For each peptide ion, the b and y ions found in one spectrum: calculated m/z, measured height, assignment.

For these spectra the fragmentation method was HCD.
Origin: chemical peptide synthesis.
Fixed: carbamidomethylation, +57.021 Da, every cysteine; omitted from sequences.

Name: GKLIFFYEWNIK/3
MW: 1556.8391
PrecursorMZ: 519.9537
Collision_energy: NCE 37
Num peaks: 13
147.113 40 y1
186.124 39 b2
260.197 40 y2
299.208 36 b3
374.240 73 y3
412.292 33 b4
559.360 54 b5
560.319 100 y4
689.362 90 y5
706.429 28 b6
852.425 59 y6
869.492 3 b7
999.493 7 y7

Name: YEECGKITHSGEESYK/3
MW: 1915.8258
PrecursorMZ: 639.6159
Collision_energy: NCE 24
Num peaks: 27
147.113 29 y1
293.113 37 b2
310.176 3 y2
397.208 4 y3
400.177 1 y7^2
422.156 7 b3
468.707 7 y8^2
519.230 4 y9^2
526.251 3 y4
559.750 15 b9^2
575.772 5 y10^2
582.186 2 b4
603.266 9 b10^2
631.777 1 b11^2
639.820 100 y11^2
668.331 16 y12^2
696.298 4 b12^2
712.315 8 y6
748.346 31 y13^2
760.820 6 b13^2
799.347 20 y7
812.867 95 y14^2
877.388 27 y15^2
880.387 3 b7
936.406 5 y8
981.435 4 b8
1037.453 3 y9

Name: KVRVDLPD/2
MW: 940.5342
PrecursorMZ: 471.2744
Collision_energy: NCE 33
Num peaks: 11
231.098 100 y2
299.687 8 b5^2
344.182 5 y3
356.229 8 b6^2
384.272 2 b3
404.756 11 b7^2
483.340 1 b4
598.367 33 b5
711.451 37 b6
714.378 3 y6
813.446 4 y7

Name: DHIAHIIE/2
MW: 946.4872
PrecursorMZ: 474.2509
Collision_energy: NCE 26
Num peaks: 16
148.060 17 y1
253.093 38 b2
261.145 49 y2
287.640 20 b5^2
344.182 82 b6^2
366.177 12 b3
374.229 2 y3
400.724 34 b7^2
416.737 7 y7^2
437.214 11 b4
511.287 3 y4
574.273 100 b5
582.325 10 y5
687.357 81 b6
695.409 17 y6
800.441 8 b7

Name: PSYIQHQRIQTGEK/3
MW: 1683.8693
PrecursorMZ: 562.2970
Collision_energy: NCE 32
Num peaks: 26
147.113 12 y1
185.092 16 b2
276.155 2 y2
333.177 4 y3
348.155 9 b3
416.238 1 y7^2
434.225 7 y4
461.239 2 b4
480.267 4 y8^2
505.762 2 b8^2
548.797 14 y9^2
562.283 78 y5
589.298 2 b5
612.826 20 y10^2
626.333 4 b10^2
669.368 26 y11^2
675.367 2 y6
705.368 3 b12^2
726.357 2 b6
750.900 49 y12^2
769.889 8 b13^2
794.416 100 y13^2
831.468 4 y7
959.527 7 y8
1096.586 8 y9
1224.644 4 y10

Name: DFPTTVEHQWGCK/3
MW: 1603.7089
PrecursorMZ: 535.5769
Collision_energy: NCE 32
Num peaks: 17
147.113 14 y1
263.103 19 b2
307.143 11 y2
364.165 25 y3
408.185 8 y6^2
472.706 7 y7^2
522.240 20 y8^2
550.244 35 y4
572.764 52 y9^2
623.288 79 y10^2
671.814 100 y11^2
678.303 23 y5
815.362 30 y6
944.404 31 y7
1043.473 15 y8
1144.520 18 y9
1245.568 8 y10

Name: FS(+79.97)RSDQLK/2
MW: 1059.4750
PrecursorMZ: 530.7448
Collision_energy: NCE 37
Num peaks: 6
147.113 100 y1
260.197 29 y2
373.711 6 y6^2
388.255 13 y3
503.282 12 y4
590.314 8 y5

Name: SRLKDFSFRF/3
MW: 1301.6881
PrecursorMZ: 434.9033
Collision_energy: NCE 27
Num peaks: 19
166.086 5 y1
243.163 6 b4^2
244.140 23 b2
278.648 5 y4^2
300.677 100 b5^2
322.187 12 y2
352.182 12 y5^2
357.224 17 b3
374.211 45 b6^2
417.727 5 b7^2
469.256 37 y3
473.743 3 y7^2
485.319 28 b4
530.285 3 y8^2
556.288 81 y4
569.312 1 b9^2
600.346 23 b5
703.356 28 y5
818.383 14 y6

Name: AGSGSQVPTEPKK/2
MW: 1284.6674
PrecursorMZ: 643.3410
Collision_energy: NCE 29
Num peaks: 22
129.066 3 b2
147.113 6 y1
216.098 4 b3
273.119 3 b4
360.151 4 b5
372.261 29 y3
488.210 7 b6
501.303 1 y4
507.285 1 y9^2
535.796 8 y10^2
579.312 13 y11^2
587.278 16 b7
602.351 1 y5
607.822 9 y12^2
684.331 1 b8
699.404 100 y6
798.472 21 y7
914.421 6 b10
926.531 9 y8
1013.563 7 y9
1070.584 4 y10
1157.616 1 y11

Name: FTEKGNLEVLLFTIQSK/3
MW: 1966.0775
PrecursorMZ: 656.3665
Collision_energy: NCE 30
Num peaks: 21
147.113 5 y1
234.145 9 y2
249.123 9 b2
362.203 21 y3
395.708 2 b7^2
418.747 4 y7^2
460.230 7 b8^2
475.287 18 y4
509.764 16 b9^2
566.306 8 b10^2
576.335 41 y5
723.404 100 y6
790.409 7 b7
795.467 2 y14^2
836.488 63 y7
919.452 27 b8
949.572 23 y8
1018.520 39 b9
1048.640 4 y9
1131.604 22 b10
1244.688 4 b11

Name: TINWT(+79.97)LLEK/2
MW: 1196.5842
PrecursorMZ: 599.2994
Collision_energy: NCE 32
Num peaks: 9
147.113 45 y1
215.139 85 b2
276.155 23 y2
329.182 22 b3
389.239 27 y3
502.324 42 y4
683.338 17 y5
869.417 23 y6
983.460 100 y7